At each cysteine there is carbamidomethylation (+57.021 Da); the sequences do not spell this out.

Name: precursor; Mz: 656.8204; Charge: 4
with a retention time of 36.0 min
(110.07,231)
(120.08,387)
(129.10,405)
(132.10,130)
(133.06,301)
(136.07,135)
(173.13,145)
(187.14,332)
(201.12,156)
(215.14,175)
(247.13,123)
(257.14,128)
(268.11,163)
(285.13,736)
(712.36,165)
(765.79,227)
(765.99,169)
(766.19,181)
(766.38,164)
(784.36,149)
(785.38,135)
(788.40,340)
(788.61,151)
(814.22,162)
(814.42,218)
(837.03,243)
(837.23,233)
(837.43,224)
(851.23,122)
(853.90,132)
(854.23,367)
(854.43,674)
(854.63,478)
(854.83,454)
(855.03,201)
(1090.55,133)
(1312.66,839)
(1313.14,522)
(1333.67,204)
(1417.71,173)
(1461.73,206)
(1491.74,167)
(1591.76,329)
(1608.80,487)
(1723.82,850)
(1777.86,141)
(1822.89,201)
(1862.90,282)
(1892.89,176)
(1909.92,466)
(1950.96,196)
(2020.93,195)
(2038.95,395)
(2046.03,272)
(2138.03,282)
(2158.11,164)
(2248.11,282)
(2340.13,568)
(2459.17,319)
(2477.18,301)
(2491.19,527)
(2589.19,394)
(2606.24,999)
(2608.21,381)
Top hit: FHTTVESVDFQKDSEKSRQEIN [0.99]
Mods: none | Formula: C112H174N32O41 | Calculated monoisotopic mass: 2623.2514 Da | Precursor mass error: +0.4 ppm | Explained intensity: 37% | Cleavages seen: 12 of 21 | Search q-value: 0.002 | Organism: Mus musculus | Observed mass: 2623.252 Da | Residues the ladder does not order: K12-D13, S14-I21
What each peak is: {"H immonium": 110.07, "F immonium": 120.08, "y1": 133.06, "a2": 257.14, "b2": 285.13, "b7-H2O": 784.36, "y14-NH3++": 853.90, "y9": 1090.55, "y11": 1333.67, "y12": 1461.73, "y13-NH3": 1591.76, "y13": 1608.80, "y14": 1723.82, "y15": 1822.89, "y16-NH3": 1892.89, "y16": 1909.92, "y17-H2O": 2020.93, "y17": 2038.95, "y18": 2138.03, "y20": 2340.13, "y21-H2O": 2459.17, "y21": 2477.18}

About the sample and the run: Source organism: Mus musculus. The samples were not digested with a protease. Data were collected on Q Exactive.